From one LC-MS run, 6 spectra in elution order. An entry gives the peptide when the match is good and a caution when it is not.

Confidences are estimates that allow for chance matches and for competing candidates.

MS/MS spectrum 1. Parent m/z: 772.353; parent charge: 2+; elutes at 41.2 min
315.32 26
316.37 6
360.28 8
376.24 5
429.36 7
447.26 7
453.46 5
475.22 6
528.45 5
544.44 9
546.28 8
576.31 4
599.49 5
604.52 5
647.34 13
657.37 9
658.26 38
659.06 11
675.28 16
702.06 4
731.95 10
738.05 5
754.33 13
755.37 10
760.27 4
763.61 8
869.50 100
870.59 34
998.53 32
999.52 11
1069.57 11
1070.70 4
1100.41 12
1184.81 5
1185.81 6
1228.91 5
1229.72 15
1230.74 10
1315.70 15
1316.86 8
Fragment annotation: 315.32 y3 +PAK; 869.50 y8; 998.53 y9 +E; 1069.57 y10 +A; 1184.81 y11 +D; 1315.70 y12 +M; 658.26 y12^2; 360.28 b3 +VEM; 475.22 b4 +D; 546.28 b5 +A; 675.28 b6 +E; 1100.41 b10; 1229.72 b11 +E; 528.45 b5-H2O; 657.37 b6-H2O; 447.26 a4; 647.34 a6; 754.33 b7-H2O or y7-H2O; 763.61 precursor-H2O^2; 870.59 y8 iso1; 999.52 y9 iso1; 1070.70 y10 iso1; 1230.74 b11 iso1; 1316.86 y12 iso1
Rank 1: VEMDAEPQEAEPAK
P(correct): 99%

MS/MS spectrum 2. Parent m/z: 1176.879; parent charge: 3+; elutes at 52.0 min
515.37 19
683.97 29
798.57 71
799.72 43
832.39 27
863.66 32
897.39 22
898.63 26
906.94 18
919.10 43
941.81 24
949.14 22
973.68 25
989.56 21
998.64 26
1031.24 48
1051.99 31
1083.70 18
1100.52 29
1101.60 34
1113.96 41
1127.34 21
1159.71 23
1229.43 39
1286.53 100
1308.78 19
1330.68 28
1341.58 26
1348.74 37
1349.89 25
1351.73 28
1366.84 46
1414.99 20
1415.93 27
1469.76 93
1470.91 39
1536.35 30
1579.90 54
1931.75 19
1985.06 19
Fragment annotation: 798.57 y7; 897.39 y8 +V; 1083.70 y10 +SV; 863.66 y17^2; 1100.52 y21^2; 1229.43 y23^2 +EE; 1330.68 b11; 1931.75 b16; 1031.24 b17^2 +E; 1414.99 b26^2; 919.10 y18-H2O^2; 1113.96 b19-H2O^2; 799.72 y7 iso1
Rank 1: SENENQEQIEESKEQ[+0.9840]QEPSSGGSVVPTVQEPK
P(correct): 35%
Could also be: SENENQEQIEESKEQQ[+0.9840]EPSSGGSVVPTVQEPK, probability 25%; SENEN[+0.9840]QEQIEESKEQQEPSSGGSVVPTVQEPK, probability 5%; another sequence or form, probability 35%

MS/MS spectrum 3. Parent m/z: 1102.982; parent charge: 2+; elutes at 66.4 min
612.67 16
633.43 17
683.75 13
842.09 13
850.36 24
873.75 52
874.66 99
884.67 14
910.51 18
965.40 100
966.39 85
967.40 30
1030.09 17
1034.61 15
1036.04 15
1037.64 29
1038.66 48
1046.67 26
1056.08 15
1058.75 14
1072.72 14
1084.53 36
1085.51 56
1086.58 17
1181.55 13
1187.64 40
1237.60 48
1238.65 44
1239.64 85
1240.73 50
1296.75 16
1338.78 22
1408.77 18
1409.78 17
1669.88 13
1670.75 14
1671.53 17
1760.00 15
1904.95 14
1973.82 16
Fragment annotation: 965.40 y9; 1296.75 y12 +Q[+0.9840]SD; 1904.95 y17; 1034.61 y18^2 +Y; 633.43 b5; 1038.66 b8 +LYQ[+0.9840]; 1030.09 b18^2; 842.09 y15-H2O^2
Rank 1: HYGFQLYQ[+0.9840]SDPSGNYGGWK
P(correct): 30%
Could also be: HYGFQLYQSDPSGN[+0.9840]YGGWK, probability 20%; HYGFQ[+0.9840]LYQSDPSGNYGGWK, probability 5%; another sequence or form, probability 45%

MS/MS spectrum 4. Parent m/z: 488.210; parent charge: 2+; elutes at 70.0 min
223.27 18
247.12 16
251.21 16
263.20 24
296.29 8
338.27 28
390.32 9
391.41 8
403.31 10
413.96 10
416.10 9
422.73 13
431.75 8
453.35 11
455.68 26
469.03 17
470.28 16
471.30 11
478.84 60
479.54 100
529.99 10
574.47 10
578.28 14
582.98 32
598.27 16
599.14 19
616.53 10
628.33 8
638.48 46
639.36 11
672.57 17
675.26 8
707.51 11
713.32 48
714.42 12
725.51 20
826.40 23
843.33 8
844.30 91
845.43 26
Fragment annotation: 263.20 y2 +ML; 638.48 y5 +PYD; 725.51 y6 +S; 251.21 b2 +SY; 338.27 b3 +S; 598.27 b5 +PY; 713.32 b6 +D; 844.30 b7 +M; 826.40 b7-H2O; 223.27 a2; 479.54 precursor-H2O^2; 639.36 y5 iso1; 714.42 b6 iso1; 845.43 b7 iso1
Rank 1: SYSPYDML
P(correct): 99%

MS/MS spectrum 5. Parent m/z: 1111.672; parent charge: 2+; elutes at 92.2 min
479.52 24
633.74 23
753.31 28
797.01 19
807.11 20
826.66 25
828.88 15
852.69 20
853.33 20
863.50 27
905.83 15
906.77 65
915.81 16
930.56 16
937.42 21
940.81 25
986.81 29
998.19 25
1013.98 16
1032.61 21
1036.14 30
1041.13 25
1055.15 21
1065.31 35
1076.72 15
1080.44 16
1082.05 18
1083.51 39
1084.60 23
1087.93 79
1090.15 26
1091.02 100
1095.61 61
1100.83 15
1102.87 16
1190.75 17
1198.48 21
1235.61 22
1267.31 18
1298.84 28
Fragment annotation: 853.33 y7; 1235.61 y11
Rank 1: MSSRIARALALVVTLLHLTR via the M+1 peak
P(correct): 60%
Could also be: another sequence or form, probability 40%

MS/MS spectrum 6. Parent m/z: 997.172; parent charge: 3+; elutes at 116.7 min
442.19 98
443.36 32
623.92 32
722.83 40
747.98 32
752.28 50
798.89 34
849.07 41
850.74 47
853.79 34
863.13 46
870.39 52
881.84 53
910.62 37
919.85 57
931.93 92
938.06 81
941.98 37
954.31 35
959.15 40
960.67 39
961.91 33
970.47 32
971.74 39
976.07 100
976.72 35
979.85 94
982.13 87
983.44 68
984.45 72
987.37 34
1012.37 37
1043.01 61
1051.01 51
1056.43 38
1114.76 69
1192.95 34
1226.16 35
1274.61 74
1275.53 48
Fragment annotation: 442.19 y4; 910.62 y9; 1114.76 y11 +GM[+15.9949]; 1012.37 b10; 881.84 b17^2; 1274.61 b25^2; 443.36 y4 iso1
Rank 1: ITDGSTPINLFNTAFGLLGM[+15.9949]GPEGQPLGR
P(correct): 60%
Could also be: another sequence or form, probability 40%

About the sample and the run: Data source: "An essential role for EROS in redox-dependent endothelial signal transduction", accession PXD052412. The sample material stems from Homo sapiens. Experimental condition: strain: HUVEC; material: cells. Proteins were subjected to digestion with trypsin. Instrument and fragmentation method: LTQ Orbitrap Elite, CID. The fragment scans are low resolution (about ±0.5 m/z).